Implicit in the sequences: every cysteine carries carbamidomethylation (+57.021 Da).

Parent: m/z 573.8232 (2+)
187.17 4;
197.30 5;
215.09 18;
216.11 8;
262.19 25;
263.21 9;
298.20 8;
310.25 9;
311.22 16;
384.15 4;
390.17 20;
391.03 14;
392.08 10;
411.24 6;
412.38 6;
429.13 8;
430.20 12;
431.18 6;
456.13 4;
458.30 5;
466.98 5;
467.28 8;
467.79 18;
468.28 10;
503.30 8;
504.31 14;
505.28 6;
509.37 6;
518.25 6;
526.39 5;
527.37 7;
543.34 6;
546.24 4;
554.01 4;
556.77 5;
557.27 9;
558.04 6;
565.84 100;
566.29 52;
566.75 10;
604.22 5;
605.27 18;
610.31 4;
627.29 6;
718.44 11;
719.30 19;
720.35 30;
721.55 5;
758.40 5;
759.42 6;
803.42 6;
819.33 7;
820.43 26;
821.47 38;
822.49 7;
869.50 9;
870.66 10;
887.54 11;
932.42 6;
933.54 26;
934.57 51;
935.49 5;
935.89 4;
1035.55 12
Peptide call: ITLTNTLQSR
Confidence: 90%
Modified residues: none
Elemental formula: C48H87N15O17
Monoisotopic mass: 1145.6404 Da
Matched intensity: 19%
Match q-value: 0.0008
Precursor neutral mass: 1145.632 Da
Assigned peaks:
187.17  a2
197.30  b2-18
215.09  b2
262.19  y2
310.25  b3-18
390.17  y3
411.24  b4-18
429.13  b4
466.98  y8^2
503.30  y4
526.39  b5-17
543.34  b5
604.22  y5
627.29  b6-17
718.44  y6
819.33  y7
932.42  y8

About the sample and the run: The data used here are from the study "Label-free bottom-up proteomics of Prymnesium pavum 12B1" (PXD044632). organism=Prymnesium parvum. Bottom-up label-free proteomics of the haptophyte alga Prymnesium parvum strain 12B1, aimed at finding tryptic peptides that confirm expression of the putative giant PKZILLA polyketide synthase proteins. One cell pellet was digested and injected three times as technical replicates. Experimental condition: strain: 12B1; material: lyophilized cell pellet; extract: tryptic peptides (urea/SDS lysate). Digested with trypsin. Fragmentation by CID; spectra measured on Orbitrap Fusion. MS2 resolution: low (0.5 m/z tolerance).